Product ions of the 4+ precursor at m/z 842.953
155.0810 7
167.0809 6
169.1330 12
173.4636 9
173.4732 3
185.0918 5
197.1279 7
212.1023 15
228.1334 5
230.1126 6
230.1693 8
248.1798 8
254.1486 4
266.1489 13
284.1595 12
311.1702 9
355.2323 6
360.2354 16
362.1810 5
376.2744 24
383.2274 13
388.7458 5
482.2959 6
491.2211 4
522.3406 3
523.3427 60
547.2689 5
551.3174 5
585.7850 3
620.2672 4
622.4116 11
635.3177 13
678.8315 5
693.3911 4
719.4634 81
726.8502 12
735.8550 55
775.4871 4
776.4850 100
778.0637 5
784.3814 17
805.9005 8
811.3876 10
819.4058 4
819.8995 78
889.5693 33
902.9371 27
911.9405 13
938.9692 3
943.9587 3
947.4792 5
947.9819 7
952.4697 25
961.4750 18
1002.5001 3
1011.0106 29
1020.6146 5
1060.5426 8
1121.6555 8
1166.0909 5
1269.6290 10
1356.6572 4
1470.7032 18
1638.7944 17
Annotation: y(1) at 376.2744, y(2) at 523.3427, y(3) at 622.4116, y(4) at 719.4634, y(4) 2+ at 360.2354, y(5) at 776.4850, y(5) 2+ at 388.7458, y(6) at 889.5693, y(7) at 1020.6146, y(8) at 1121.6555, b(8) 2+ at 585.7850, b(9) at 1269.6290, b(9) 2+ at 635.3177, b(10) at 1356.6572, b(10) 2+ at 678.8315, b(11) at 1470.7032, b(11) 2+ at 735.8550, b(12) 2+ at 784.3814, b(13) at 1638.7944, b(13) 2+ at 819.8995, b(15) 2+ at 911.9405, b(16) 2+ at 961.4750, b(17) 2+ at 1011.0106, b(18) 2+ at 1060.5426, b(11)-H2O 2+ at 726.8502, b(13)-NH3 2+ at 811.3876, b(15)-H2O 2+ at 902.9371, b(16)-H2O 2+ at 952.4697, b(17)-NH3 2+ at 1002.5001, b(20)-H2O 2+ at 1166.0909, int GP at 155.0810, int PS-H2O at 167.0809, int PV-CO at 169.1330, int PS at 185.0918, int PV at 197.1279, int NP at 212.1023, int VQ at 228.1334, int QT at 230.1126, int GPV at 254.1486, int PAP at 266.1489, int PSV at 284.1595, int PSVV at 383.2274, int PSVVV at 482.2959, int PAPSVV at 551.3174, cleaved tag at 230.1693
Leading candidate: [+229.1629]-Q[-17.0265]LHEESSFVSNPAPSVVVQTMLGPVFK[+229.1629], 0.65
Observed mass: 3367.783 Da

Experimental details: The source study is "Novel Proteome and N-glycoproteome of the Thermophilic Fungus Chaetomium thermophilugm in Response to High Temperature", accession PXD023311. The sample derives from Thermochaetoides thermophila. Experimental condition: strain: CGMCC 3.17990; material: mycelium; medium: CCM medium; time: 3 days growth; temperature: 30, 50 and 55 °C mixed in one TMT set; fraction: 1. Digestion was done with trypsin. Acquired on Q Exactive Plus with HCD.